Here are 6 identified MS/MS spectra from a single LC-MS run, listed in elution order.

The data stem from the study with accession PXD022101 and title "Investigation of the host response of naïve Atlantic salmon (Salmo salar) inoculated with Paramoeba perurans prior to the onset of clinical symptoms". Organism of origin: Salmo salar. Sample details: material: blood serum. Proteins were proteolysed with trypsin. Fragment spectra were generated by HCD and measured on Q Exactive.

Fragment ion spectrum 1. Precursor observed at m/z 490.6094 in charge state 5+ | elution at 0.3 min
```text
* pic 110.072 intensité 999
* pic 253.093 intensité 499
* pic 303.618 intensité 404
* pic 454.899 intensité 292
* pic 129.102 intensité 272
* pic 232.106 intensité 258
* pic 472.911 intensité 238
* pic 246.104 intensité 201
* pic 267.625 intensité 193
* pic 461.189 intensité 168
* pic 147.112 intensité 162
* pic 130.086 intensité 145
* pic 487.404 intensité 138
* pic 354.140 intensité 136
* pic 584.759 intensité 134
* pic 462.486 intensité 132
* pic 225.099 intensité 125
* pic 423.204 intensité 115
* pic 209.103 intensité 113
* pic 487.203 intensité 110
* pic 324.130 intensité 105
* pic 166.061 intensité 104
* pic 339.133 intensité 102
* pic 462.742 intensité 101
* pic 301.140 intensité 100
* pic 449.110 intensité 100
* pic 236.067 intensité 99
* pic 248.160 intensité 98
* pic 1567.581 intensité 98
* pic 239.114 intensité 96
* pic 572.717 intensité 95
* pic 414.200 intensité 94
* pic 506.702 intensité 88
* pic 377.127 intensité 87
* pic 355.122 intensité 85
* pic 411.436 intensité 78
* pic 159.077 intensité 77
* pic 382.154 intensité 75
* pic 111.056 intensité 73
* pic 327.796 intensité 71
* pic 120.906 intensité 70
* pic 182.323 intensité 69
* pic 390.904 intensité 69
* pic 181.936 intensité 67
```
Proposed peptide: DHTHDASGAHDHAHDHAHDHTK
Probability correct: 0.90
Other candidates: none
Identified fragments: 147.11 = y1 | 248.16 = y2 | 423.20 = y7++ | 584.76 = y10++ | 253.09 = b2 | 354.14 = b3 | 246.10 = b4++ | 303.62 = b5++ | 339.13 = b6++ | 572.72 = b11++ | 382.15 = b11+++ | 129.10 = y1-H2O | 130.09 = y1-NH3 | 414.20 = y7-H2O++ | 225.10 = a2 | 487.20 = precursor-NH3^5 | 159.08 = internal AS | 209.10 = internal AH | 239.11 = internal HT | 324.13 = internal HDA | 461.19 = internal AHDH | 110.07 = imm H | 487.40 = precursor-NH3^5 iso1

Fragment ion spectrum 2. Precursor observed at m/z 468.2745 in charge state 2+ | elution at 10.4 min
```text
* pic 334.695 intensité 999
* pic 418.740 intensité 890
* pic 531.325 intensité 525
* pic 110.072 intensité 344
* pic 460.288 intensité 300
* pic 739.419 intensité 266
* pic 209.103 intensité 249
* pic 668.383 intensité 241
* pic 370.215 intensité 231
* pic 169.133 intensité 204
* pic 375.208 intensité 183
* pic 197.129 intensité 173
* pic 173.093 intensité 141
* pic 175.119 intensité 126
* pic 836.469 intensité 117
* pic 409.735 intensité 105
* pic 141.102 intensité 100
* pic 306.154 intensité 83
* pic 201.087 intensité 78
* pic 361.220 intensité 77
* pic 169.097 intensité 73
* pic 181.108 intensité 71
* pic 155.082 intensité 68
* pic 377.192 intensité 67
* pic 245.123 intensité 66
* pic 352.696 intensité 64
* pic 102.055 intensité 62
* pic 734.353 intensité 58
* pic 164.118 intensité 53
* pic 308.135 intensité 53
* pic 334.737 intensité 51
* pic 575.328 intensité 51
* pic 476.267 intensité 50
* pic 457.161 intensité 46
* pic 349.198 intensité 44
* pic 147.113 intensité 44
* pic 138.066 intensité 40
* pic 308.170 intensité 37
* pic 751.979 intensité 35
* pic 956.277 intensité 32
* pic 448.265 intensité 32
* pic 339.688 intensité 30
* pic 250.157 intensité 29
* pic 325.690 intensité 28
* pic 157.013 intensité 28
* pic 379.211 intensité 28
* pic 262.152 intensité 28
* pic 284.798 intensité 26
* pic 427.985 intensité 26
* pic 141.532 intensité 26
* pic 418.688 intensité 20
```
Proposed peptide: VPAHAVVSR
Probability correct: 0.99
Other candidates: none
Identified fragments: 175.12 = y1 | 262.15 = y2 | 361.22 = y3 | 460.29 = y4 | 531.33 = y5 | 668.38 = y6 | 334.70 = y6++ | 739.42 = y7 | 370.22 = y7++ | 836.47 = y8 | 418.74 = y8++ | 197.13 = b2 | 476.27 = b5 | 575.33 = b6 | 245.12 = y2-NH3 | 325.69 = y6-H2O++ | 409.74 = y8-H2O++ | 250.16 = b3-H2O | 169.13 = a2 | 448.27 = a5 | 141.10 = internal PA-CO | 169.10 = internal PA | 181.11 = internal AH-CO | 209.10 = internal AH | 306.15 = internal PAH | 308.17 = internal HAV | 377.19 = internal PAHA | 379.21 = internal AHAV | 110.07 = imm H

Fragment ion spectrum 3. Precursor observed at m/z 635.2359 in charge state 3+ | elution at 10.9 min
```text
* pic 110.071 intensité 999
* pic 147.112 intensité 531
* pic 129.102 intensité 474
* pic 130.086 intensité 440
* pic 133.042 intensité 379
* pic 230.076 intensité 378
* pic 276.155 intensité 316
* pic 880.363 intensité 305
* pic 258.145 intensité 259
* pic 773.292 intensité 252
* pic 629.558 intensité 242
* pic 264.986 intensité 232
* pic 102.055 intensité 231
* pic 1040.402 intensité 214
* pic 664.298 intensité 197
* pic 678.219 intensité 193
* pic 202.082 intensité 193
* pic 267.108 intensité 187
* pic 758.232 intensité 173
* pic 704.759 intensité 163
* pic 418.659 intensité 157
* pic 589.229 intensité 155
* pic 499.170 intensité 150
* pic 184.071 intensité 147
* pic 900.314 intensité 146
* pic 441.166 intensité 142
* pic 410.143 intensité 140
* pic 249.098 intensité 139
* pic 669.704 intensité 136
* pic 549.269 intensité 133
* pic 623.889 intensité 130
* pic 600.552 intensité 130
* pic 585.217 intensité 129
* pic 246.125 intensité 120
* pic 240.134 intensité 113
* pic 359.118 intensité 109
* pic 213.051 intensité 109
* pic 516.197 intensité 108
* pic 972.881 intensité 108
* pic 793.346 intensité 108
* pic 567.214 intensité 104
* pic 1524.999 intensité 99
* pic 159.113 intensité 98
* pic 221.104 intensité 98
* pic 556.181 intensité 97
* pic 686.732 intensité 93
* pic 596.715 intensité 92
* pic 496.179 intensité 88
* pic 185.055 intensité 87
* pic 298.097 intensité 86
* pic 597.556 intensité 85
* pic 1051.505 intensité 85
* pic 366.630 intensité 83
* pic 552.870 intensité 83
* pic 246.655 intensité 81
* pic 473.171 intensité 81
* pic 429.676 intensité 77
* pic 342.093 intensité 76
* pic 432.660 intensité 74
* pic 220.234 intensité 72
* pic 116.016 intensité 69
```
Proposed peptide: NDEHAC(+57.02)HC(+57.02)SEDC(+57.02)LEK
Probability correct: 0.99
Other candidates: none
Identified fragments: 147.11 = y1 | 276.16 = y2 | 549.27 = y4 | 664.30 = y5 | 793.35 = y6 | 880.36 = y7 | 1040.40 = y8 | 589.23 = y9++ | 704.76 = y11++ | 773.29 = y12++ | 230.08 = b2 | 359.12 = b3 | 496.18 = b4 | 567.21 = b5 | 432.66 = b7++ | 556.18 = b9++ | 678.22 = b11++ | 758.23 = b12++ | 129.10 = y1-H2O | 130.09 = y1-NH3 | 258.15 = y2-H2O | 213.05 = b2-NH3 | 342.09 = b3-NH3 | 669.70 = b11-NH3++ | 202.08 = a2 | 629.56 = precursor-NH3+++ | 249.10 = internal EH-H2O | 267.11 = internal EH | 298.10 = internal C(+57.02)H | 102.06 = imm E | 110.07 = imm H | 133.04 = imm C(cam)

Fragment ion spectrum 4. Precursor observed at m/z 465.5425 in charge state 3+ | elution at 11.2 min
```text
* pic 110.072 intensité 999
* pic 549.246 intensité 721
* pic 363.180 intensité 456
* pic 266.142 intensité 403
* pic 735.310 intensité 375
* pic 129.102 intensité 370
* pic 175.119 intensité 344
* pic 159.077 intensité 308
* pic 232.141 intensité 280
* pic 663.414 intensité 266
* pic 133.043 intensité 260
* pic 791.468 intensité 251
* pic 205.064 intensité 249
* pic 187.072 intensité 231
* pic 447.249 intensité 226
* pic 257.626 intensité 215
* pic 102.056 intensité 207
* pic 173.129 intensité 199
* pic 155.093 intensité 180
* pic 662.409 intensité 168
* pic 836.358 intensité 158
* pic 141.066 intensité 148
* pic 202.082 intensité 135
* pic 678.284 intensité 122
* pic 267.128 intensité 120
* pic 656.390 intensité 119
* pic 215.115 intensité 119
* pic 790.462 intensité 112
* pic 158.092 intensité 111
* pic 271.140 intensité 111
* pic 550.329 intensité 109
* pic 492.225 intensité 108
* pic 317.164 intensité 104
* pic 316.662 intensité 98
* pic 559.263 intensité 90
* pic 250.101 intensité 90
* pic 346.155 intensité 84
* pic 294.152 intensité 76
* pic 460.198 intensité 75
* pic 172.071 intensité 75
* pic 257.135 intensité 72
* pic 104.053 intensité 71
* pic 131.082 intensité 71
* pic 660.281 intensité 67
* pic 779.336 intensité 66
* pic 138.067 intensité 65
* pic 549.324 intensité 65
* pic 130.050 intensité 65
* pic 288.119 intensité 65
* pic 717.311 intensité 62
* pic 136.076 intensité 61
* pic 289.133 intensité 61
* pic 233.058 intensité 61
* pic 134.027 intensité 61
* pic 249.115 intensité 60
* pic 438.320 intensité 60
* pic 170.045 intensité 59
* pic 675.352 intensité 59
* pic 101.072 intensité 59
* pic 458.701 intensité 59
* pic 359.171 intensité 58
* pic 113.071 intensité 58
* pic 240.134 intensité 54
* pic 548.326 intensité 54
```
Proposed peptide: C(+57.02)KNGVTGEGEMGR
Probability correct: 0.98
Other candidates: none
Identified fragments: 175.12 = y1 | 232.14 = y2 | 363.18 = y3 | 492.23 = y4 | 549.25 = y5 | 678.28 = y6 | 735.31 = y7 | 836.36 = y8 | 289.13 = b2 | 460.20 = b4 | 559.26 = b5 | 359.17 = b7++ | 158.09 = y1-NH3 | 215.12 = y2-NH3 | 346.16 = y3-NH3 | 660.28 = y6-H2O | 133.04 = a1 | 271.14 = internal NGV | 288.12 = internal TGE | 102.06 = imm E | 104.05 = imm M

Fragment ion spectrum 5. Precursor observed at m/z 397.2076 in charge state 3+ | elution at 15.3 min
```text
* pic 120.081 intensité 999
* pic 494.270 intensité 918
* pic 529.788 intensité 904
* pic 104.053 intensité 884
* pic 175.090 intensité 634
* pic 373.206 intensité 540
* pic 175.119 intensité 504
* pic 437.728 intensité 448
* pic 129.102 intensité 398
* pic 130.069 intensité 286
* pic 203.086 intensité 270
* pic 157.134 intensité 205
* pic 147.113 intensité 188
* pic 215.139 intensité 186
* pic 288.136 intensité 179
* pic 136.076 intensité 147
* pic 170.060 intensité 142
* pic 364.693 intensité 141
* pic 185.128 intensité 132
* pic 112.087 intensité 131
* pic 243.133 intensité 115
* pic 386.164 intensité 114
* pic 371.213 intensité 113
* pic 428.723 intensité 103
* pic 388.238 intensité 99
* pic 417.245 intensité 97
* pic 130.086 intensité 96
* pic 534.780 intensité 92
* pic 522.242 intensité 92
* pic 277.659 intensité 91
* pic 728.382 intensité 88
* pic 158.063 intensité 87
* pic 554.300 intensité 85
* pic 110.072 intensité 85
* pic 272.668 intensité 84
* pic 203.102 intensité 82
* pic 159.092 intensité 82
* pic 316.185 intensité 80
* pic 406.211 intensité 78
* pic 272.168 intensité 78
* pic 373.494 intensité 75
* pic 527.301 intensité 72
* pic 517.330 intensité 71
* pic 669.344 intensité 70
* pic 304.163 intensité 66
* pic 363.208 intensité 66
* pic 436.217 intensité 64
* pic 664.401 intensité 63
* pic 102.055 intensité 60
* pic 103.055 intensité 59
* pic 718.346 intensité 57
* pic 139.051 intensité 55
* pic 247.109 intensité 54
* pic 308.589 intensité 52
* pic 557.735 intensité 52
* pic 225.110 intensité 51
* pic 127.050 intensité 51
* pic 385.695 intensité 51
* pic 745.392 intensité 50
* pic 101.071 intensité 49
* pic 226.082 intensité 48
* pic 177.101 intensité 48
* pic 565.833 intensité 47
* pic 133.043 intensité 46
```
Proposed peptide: MALENSGVGRR
Probability correct: 0.99
Other candidates: none
Identified fragments: 175.12 = y1 | 388.24 = y3 | 272.67 = y5++ | 316.19 = y6++ | 373.21 = y7++ | 437.73 = y8++ | 494.27 = y9++ | 529.79 = y10++ | 203.09 = b2 | 371.21 = y3-NH3 | 527.30 = y5-NH3 | 728.38 = y7-NH3 | 364.69 = y7-NH3++ | 428.72 = y8-H2O++ | 175.09 = a2 | 157.13 = internal AL-CO | 185.13 = internal AL | 215.14 = internal LE-CO | 243.13 = internal LE | 102.06 = imm E | 104.05 = imm M | 112.09 = imm R-NH3

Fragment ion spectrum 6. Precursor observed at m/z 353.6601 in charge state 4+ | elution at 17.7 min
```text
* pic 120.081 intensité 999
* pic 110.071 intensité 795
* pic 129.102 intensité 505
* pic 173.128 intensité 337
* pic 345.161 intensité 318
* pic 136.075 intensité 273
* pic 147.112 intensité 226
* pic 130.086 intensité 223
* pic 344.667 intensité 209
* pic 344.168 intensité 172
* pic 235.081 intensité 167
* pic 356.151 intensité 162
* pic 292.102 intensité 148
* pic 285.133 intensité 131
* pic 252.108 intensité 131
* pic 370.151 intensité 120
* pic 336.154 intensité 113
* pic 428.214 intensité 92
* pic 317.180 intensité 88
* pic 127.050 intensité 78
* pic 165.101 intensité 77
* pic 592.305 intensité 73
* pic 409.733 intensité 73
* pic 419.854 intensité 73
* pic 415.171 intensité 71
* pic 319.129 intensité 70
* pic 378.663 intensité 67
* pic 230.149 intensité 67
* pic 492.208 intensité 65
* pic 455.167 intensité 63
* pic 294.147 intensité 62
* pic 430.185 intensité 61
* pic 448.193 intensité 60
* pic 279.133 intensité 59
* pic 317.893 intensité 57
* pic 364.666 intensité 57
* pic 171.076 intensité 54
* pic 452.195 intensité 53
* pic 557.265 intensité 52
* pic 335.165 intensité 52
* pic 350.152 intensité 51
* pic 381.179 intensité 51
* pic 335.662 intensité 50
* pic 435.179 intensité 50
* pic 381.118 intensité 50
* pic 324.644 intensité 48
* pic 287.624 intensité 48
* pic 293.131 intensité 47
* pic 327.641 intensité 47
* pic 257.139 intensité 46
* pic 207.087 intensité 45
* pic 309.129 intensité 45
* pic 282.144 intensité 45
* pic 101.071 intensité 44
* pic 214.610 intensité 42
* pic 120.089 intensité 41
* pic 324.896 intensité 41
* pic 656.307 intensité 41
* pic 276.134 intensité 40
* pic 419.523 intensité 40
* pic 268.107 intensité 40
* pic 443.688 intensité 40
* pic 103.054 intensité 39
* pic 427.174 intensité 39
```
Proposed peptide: GNHYFHFQSM(+15.99)K
Probability correct: 0.99
Other candidates: none
Identified fragments: 147.11 = y1 | 294.15 = y2 | 381.18 = y3 | 656.31 = y5 | 309.13 = b3 | 378.66 = b6++ | 452.20 = b7++ | 129.10 = y1-H2O | 130.09 = y1-NH3 | 230.15 = y2-CH4SO | 317.18 = y3-CH4SO | 492.21 = y4-NH3 | 592.31 = y5-CH4SO | 292.10 = b3-NH3 | 455.17 = b4-NH3 | 370.15 = b6-NH3++ | 443.69 = b7-NH3++ | 252.11 = internal NH | 257.14 = internal FH-CO | 276.13 = internal FQ | 285.13 = internal FH | 415.17 = internal NHY | 448.19 = internal HYF | 101.07 = imm Q | 110.07 = imm H | 120.08 = imm F | 136.08 = imm Y